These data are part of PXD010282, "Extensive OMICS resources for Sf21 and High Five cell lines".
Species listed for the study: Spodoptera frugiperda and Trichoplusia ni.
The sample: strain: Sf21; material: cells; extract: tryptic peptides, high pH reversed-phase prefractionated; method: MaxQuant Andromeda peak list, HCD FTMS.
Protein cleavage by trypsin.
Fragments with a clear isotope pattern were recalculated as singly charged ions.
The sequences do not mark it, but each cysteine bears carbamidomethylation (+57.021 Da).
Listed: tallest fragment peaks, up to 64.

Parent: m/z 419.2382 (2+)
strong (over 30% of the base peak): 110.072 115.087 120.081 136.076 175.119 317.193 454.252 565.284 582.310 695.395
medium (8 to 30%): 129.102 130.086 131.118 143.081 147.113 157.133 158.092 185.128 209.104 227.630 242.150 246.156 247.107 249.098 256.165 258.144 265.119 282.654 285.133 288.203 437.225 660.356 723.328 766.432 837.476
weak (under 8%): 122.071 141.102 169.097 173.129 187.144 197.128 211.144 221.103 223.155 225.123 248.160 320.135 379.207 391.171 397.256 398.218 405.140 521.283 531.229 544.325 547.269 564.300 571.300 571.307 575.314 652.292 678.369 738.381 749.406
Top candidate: AALQHAAR (confidence 99%)
Modifications: none | Bonds covered: 7 of 7 | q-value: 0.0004 | Observed mass: 836.462 Da | Specificity: one end was not made by the enzyme | Order not shown by the fragments: none
Peak assignments: y4 = 454.252, y5 = 582.310, y5-NH3 = 565.284, y1 = 175.119, y6 = 695.395, y3 = 317.193, a2 = 115.087, Imm-H = 110.072, b2 = 143.081, y4++ = 227.630, internal-AL-CO = 157.133, y7 = 766.432, internal-HA = 209.104, internal-LQ = 242.150, y2 = 246.156, b3 = 256.165, y4-NH3 = 437.225, internal-AL = 185.128, y1-NH3 = 158.092, y7-NH3 = 749.406, internal-LQH = 379.207, b5 = 521.283, y6-NH3 = 678.369